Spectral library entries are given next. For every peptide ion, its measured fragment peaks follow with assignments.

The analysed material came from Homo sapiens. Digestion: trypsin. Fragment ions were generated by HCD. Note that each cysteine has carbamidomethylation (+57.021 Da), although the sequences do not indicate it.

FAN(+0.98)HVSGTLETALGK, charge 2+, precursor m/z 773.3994
110.071=36 [imm. H]
120.080=21 [imm. F]
129.102=34 [y1-H2O]
130.086=17 [y1-NH3]
136.075=6
147.113=30 [y1]
175.119=6
186.124=20 [y2-H2O]
187.107=6 [y2-NH3]
191.118=10 [a2]
204.134=100 [y2]
209.139=17 [internal-HV-CO]
213.087=7
219.112=8 [b2]
225.098=19 [internal-N(+0.98)H-CO]
234.144=6
237.134=18 [internal-HV]
253.093=26 [internal-N(+0.98)H]
297.119=6
317.218=52 [y3]
324.130=13 [internal-AN(+0.98)H]
352.125=8
352.161=15 [internal-N(+0.98)HV]
388.255=27 [y4]
443.203=70 [a4]
471.198=77 [b4]
473.237=7
489.303=26 [y5]
524.258=6
529.252=11 [b10^2+]
542.271=47 [a5]
553.258=7
561.762=6
570.266=58 [b5]
579.774=8 [b11^2+]
606.831=18 [y12^2+]
618.345=12 [y6]
624.302=7
639.289=7 [b6-H2O]
642.308=16
657.297=17 [b6]
660.320=11
664.345=9 [y13^2+]
714.316=9 [b7]
731.433=11 [y7]
797.357=15 [b8-H2O]
815.367=29 [b8]
889.498=20 [y9]
910.441=17 [b9-H2O]
928.452=22 [b9]
958.519=8 [y10-H2O]
967.451=6
976.530=80 [y10]
1057.494=26 [b10]
1058.481=6
1075.598=41 [y11]
1140.533=21 [b11-H2O]
1158.541=12 [b11]
1211.570=20 [b12-H2O]
1229.579=24 [b12]
1230.563=6
1342.656=9 [b13]
1343.643=6
1399.659=6
Estimated probability: 0.99

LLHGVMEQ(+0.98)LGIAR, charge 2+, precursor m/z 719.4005
110.072=21 [imm. H]
114.056=1
138.066=2
157.618=1
159.009=1
166.557=2
175.120=3 [y1]
195.089=10 [internal-HG]
199.182=3 [a2]
214.955=1
226.083=1
251.153=2 [internal-LH]
278.687=1
289.539=2
290.700=2
294.158=3 [internal-HGV]
294.953=3
320.246=2
346.224=4 [b3-H2O]
364.236=23 [b3]
375.608=2
416.263=3 [y4]
421.259=4 [b4]
477.424=2
520.329=9 [b5]
529.343=2 [y5]
549.009=2
585.310=2
597.312=6 [y11-H2O^2+]
605.826=18
606.317=100 [y11^2+]
643.378=2
645.347=2
645.851=2
651.363=2 [b6]
662.858=3 [y12^2+]
663.361=4 [y12^2+ isotope]
678.933=3
701.881=2
710.383=2
710.912=2
730.364=2
787.433=9 [y7]
918.476=21 [y8]
1017.543=17 [y9]
1018.336=2
1063.561=2
1073.580=9
1074.566=55 [y10]
1115.580=2
1211.629=7 [y11]
Estimated probability: 0.99

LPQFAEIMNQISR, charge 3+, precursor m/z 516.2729
101.071=19 [imm. Q]
102.055=11 [imm. E]
104.053=77 [imm. M]
110.072=15
115.087=10
116.071=5
120.081=84 [imm. F]
129.066=6
129.102=37
136.076=6
147.113=15
158.093=13 [y1-NH3]
159.113=84
169.134=5
173.128=6 [internal-IS-CO]
175.119=49 [y1]
183.149=6 [a2]
185.166=8
187.108=26
187.144=14
197.129=12
201.123=8 [internal-IS]
207.113=10
211.144=5 [b2]
226.119=31 [internal-PQ]
228.134=10
239.094=11
243.109=15 [internal-NQ]
243.145=5 [y4-H2O^2+]
245.125=15 [y2-NH3]
246.091=6 [internal-MN]
261.156=20
262.120=9
262.151=60 [y2]
267.148=19
339.203=10 [b3]
367.234=11
373.188=20 [internal-PQF]
375.237=46 [y3]
409.185=5
444.223=21 [internal-PQFA]
461.240=5 [internal-FAEI]
486.268=22 [b4]
503.293=37 [y4]
521.307=10
527.262=9
549.314=27
557.306=15 [b5]
573.267=29 [internal-PQFAE]
583.279=9
600.309=41 [y5-NH3]
617.336=100 [y5]
635.355=19
658.352=14 [a6]
668.342=5 [b6-H2O]
686.350=70 [b6]
696.384=24
703.397=11
731.345=23 [y6-NH3]
748.372=28 [y6]
771.431=12
799.435=27 [b7]
843.450=42 [y7-H2O]
844.448=46 [y7-H2O isotope]
Estimated probability: 0.99